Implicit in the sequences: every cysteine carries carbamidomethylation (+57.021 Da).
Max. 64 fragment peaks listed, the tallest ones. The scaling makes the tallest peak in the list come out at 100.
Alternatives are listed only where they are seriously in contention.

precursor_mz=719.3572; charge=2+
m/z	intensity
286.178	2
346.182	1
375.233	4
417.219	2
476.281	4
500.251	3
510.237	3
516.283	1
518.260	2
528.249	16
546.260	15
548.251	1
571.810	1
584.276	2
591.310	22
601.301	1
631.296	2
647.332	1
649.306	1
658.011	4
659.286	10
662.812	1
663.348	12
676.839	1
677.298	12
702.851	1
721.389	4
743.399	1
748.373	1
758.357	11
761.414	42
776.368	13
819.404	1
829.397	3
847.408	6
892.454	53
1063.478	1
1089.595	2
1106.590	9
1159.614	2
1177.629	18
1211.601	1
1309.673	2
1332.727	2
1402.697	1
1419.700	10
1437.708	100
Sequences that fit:
- EMAK[+86.0368]MVADTISR	fairly high, 90%
Chemical formula: C59H104N16O21S2
Theoretical neutral mass: 1436.7003 Da
Precursor error: -0.3 ppm
Backbone bonds with an ion: 8 of 11
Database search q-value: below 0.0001
Protein match: Villin-1 (Vil1, Q62468)
Organism: Mus musculus
Measured neutral mass: 1436.700 Da
Order not shown by the fragments: E1-M2, I10-R12
Matched peaks:
ion	m/z
int. AK[+86.0368]	286.178
int. K[+86.0368]M	346.182
y3	375.233
int. MAK[+86.0368]	417.219
y4	476.281
int. AK[+86.0368]MV	516.283
a4	518.260
b4-H2O	528.249
b4	546.260
y5	591.310
a5	649.306
b5-H2O	659.286
b5	677.298
y7-H2O	743.399
a6	748.373
b6-H2O	758.357
y7	761.414
b6	776.368
a7	819.404
b7-H2O	829.397
b7	847.408
y8	892.454
b9	1063.478
y9	1106.590
y10-H2O	1159.614
y10	1177.629
prec	1437.708

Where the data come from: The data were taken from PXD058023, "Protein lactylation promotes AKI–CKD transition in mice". Species: Mus musculus. Sample conditions: material: kidney. The protease used was trypsin. The peptides were measured on timsTOF Pro. These are deconvoluted peaks, so an ion of higher charge, the precursor included, can appear at its 1+ m/z.